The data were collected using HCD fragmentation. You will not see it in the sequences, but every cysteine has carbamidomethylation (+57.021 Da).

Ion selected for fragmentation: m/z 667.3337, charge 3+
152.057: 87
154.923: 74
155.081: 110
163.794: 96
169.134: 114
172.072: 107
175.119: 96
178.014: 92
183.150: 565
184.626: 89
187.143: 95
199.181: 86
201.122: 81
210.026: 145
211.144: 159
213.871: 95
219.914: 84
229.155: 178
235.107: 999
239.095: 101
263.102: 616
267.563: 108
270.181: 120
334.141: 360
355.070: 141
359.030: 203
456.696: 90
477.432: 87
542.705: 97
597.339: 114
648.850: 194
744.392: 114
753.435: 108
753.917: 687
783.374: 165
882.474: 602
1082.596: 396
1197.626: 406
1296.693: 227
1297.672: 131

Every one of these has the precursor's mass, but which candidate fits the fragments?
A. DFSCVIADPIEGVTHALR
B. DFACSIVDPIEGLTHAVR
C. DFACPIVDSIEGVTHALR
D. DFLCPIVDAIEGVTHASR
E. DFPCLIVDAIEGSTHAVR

DFACPIVDSIEGVTHALR, listed as C. In terms of matched b and y ions, the counts are 5 for A, 6 for B, 11 for C, 2 for D and 2 for E.

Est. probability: 0.99
Peaks accounted for:
m/z 175.119: y(1)
m/z 597.339: y(5)
m/z 753.435: y(7)
m/z 882.474: y(8)
m/z 1082.596: y(10)
m/z 1197.626: y(11)
m/z 1296.693: y(12)
m/z 648.850: y(12)++
m/z 753.917: y(14)++
m/z 263.102: b(2)
m/z 334.141: b(3)
m/z 235.107: a(2)
m/z 183.150: PI-CO internal
m/z 201.122: SI internal
m/z 211.144: PI internal